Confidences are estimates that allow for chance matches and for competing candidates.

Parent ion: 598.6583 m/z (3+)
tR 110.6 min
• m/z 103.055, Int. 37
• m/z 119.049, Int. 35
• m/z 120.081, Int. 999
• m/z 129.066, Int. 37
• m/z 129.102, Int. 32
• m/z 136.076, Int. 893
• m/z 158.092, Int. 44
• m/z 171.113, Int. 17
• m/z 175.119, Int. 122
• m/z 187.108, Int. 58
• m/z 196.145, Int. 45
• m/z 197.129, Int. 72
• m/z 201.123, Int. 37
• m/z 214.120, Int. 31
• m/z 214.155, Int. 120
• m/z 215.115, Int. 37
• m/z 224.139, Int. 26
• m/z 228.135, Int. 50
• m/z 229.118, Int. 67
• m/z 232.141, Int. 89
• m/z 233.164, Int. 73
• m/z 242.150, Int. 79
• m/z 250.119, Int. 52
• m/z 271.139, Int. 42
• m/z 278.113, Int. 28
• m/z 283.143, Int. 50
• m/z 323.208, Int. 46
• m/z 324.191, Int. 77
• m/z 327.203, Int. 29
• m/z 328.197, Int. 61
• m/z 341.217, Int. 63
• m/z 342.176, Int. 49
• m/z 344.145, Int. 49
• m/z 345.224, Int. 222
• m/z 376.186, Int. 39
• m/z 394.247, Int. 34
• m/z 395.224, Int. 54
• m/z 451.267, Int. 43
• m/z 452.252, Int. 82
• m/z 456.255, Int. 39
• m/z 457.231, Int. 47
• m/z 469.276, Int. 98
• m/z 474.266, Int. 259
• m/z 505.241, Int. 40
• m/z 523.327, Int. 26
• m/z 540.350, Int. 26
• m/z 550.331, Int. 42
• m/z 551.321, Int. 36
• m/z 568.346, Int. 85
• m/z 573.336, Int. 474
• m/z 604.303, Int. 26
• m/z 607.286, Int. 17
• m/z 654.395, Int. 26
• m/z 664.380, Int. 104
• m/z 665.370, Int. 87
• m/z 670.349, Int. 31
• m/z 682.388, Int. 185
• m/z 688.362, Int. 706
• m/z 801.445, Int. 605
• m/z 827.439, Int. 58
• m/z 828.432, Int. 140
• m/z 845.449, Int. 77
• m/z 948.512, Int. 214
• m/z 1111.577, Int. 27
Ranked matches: {"QIVAGVNYFLDVELGR picked at isotope +1": "highly likely"}
Calculated mass: 1791.9519 Da | Matched intensity: 91% | Protein match: Cystatin-C (CST3, P01034) | Observed mass: 1792.953 Da (M+1 peak)
Annotation: imm(F) 120.08, internal AG 129.07, imm(Y) 136.08, y1-NH3 158.09, internal VA 171.11, y1 175.12, internal LD-CO 201.12, internal VN 214.12, a2 214.16, y2-NH3 215.12, b2-H2O 224.14, internal VAG 228.14, internal LD 229.12, y2 232.14, b2 242.15, internal NY-CO 250.12, internal GVN 271.14, internal NY 278.11, b3-H2O 323.21, b3-NH3 324.19, internal VAGV 327.20, y3-NH3 328.20, b3 341.22, internal AGVN 342.18, internal DVE 344.15, y3 345.22, internal FLD 376.19, b4-H2O 394.25, b4-NH3 395.22, b5-H2O 451.27, b5-NH3 452.25, y4-H2O 456.26, internal LDVE 457.23, b5 469.28, y4 474.27, a6 540.35, b6-H2O 550.33, b6-NH3 551.32, b6 568.35, y5 573.34, y10-H2O^2 604.30, a7 654.40, b7-H2O 664.38, y6-H2O 670.35, b7 682.39, y6 688.36, y7 801.45, b8-H2O 827.44, b8 845.45, y8 948.51, y9 1111.58

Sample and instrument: Taxonomy: Homo sapiens. Which fragmentation method? HCD.